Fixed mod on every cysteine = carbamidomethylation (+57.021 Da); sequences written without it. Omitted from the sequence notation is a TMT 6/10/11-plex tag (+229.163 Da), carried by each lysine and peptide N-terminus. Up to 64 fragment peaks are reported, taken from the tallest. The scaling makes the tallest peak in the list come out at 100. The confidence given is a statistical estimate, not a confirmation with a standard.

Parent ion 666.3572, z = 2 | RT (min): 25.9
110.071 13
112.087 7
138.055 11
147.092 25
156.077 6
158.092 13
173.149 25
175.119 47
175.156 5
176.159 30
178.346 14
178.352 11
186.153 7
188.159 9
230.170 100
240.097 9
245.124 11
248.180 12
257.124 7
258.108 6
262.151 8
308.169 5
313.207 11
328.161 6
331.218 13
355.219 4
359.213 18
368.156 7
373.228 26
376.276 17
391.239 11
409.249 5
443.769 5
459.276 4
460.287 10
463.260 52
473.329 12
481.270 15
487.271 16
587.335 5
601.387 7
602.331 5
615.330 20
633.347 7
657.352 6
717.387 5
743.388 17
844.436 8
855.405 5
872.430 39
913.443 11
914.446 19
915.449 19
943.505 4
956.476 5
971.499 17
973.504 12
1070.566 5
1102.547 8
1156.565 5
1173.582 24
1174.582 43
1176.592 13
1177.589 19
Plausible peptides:
  EQQQEVVSR (confident, 99%)
PTMs: only the fixed ones
Precursor mass error: -3.4 ppm
Backbone bonds with an ion: 8 of 8
Precursor neutral mass: 1330.700 Da
Termini: one end was not made by the enzyme
Identified fragments:
175.119	y1
262.151	y2
460.287	y4
717.387	y6
973.504	y8
359.213	b1
487.271	b2
615.330	b3
743.388	b4
872.430	b5
971.499	b6
1070.566	b7
158.092	y1-NH3
245.124	y2-NH3
956.476	y8-NH3
855.405	b5-NH3
331.218	a1
459.276	a2
587.335	a3
844.436	a5
943.505	a6
657.352	precursor-H2O++
112.087	imm R-NH3
230.170	tag ion

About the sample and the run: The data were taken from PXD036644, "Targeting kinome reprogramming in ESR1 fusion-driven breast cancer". Organisms in this study: Homo sapiens and Mus musculus. The study profiles proteome, phosphoproteome and enriched kinome of estrogen receptor-positive breast cancer patient-derived xenograft tumors, including ESR1 fusion-driven models, to find kinase reprogramming that could be targeted. Tumors were compared in multiplexed TMT experiments with deep fractionation and by targeted kinobead assays. Digestion: trypsin. Acquisition details: instrument LTQ Orbitrap, fragmentation HCD.